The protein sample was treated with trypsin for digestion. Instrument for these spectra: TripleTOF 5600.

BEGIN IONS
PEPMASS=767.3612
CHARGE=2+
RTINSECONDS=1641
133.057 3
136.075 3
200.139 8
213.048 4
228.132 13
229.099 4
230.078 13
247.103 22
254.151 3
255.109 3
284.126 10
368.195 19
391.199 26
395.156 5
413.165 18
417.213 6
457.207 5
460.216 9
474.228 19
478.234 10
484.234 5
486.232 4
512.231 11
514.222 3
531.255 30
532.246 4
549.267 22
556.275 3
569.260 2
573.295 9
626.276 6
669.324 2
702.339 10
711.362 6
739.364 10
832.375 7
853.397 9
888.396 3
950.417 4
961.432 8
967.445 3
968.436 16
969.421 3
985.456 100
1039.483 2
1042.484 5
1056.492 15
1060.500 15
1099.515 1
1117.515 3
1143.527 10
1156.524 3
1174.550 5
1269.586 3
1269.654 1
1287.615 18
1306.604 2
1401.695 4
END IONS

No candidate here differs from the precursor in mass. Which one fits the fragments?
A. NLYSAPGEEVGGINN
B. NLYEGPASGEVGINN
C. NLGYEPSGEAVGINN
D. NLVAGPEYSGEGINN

Selected: A, NLYSAPGEEVGGINN.

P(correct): 0.99
Assigned peaks: 136.075 -> imm Y, 200.139 -> a2, 228.132 -> b2, 230.078 -> y2-NH3, 247.103 -> y2, 284.126 -> int(PGE), 391.199 -> b3, 413.165 -> int(PGEE), 417.213 -> y4, 457.207 -> y5-NH3, 460.216 -> b4-H2O, 474.228 -> y5, 478.234 -> b4, 512.231 -> int(PGEEV), 531.255 -> b5-H2O, 532.246 -> b5-NH3, 549.267 -> b5, 556.275 -> y6-NH3, 573.295 -> y6, 702.339 -> y7, 832.375 -> b8, 888.396 -> y9, 961.432 -> b9, 967.445 -> y10-H2O, 968.436 -> y10-NH3, 985.456 -> y10, 1039.483 -> y11-NH3, 1042.484 -> b10-H2O, 1056.492 -> y11, 1060.500 -> b10, 1099.515 -> b11-H2O, 1117.515 -> b11, 1143.527 -> y12, 1156.524 -> b12-H2O, 1174.550 -> b12, 1269.586 -> b13-H2O, 1287.615 -> b13, 1306.604 -> y13